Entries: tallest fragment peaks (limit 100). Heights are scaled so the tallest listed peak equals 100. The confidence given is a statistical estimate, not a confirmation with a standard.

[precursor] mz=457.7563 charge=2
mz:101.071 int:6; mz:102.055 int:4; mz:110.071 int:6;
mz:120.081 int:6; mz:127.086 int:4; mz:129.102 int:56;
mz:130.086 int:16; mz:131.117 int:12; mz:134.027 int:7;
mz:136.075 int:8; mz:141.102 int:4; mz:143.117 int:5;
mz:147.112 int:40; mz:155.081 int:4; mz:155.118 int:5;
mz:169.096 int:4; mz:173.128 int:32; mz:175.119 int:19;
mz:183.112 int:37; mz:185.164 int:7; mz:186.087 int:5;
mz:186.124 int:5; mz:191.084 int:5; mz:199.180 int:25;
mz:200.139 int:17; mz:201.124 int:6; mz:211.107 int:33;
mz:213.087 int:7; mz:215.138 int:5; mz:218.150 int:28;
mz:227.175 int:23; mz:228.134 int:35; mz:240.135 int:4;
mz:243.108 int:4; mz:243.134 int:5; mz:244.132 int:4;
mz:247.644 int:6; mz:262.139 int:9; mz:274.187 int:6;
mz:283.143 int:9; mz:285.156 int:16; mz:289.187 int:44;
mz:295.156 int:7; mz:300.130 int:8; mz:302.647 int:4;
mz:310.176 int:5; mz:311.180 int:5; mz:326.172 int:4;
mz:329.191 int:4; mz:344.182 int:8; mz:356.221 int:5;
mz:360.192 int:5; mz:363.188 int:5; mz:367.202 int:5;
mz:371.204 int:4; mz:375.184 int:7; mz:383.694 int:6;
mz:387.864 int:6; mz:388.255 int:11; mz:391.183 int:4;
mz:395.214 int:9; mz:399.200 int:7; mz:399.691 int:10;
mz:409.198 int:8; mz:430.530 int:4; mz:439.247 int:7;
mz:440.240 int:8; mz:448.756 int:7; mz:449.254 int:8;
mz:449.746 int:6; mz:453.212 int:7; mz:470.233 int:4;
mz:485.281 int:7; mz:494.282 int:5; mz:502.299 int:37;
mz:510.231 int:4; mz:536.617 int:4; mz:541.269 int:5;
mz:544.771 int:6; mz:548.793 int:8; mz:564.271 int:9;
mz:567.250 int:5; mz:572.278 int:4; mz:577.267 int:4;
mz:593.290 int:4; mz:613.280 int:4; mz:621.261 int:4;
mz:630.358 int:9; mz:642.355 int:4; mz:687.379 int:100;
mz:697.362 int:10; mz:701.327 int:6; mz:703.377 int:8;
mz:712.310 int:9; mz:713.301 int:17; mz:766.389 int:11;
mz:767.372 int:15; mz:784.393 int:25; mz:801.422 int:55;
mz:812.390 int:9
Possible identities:
1) LNGQNVAAK - very high
Mods: none; Elemental formula: C38H67N13O13; Precursor error: -0.1 ppm; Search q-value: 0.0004; Precursor neutral mass: 913.498 Da; Order taken from the database: none
Fragment ions: 147.112 y1, 218.150 y2, 289.187 y3, 388.255 y4, 502.299 y5, 630.358 y6, 687.379 y7, 801.422 y8, 228.134 b2, 285.156 b3, 697.362 b7, 129.102 y1-H2O, 130.086 y1-NH3, 201.124 y2-NH3, 784.393 y8-NH3, 211.107 b2-NH3, 510.231 b5-NH3, 200.139 a2, 186.087 internal-GQ, 243.108 internal-QN, 300.130 internal-NGQ, 399.200 internal-GQNV, 101.071 imm Q

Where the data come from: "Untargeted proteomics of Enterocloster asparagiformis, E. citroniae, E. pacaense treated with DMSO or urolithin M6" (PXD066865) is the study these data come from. Sample conditions: material: cell lysate; treatment: vehicle (DMSO); time: 4 h. The protein sample was treated with trypsin for digestion. MS/MS acquired on Orbitrap Fusion.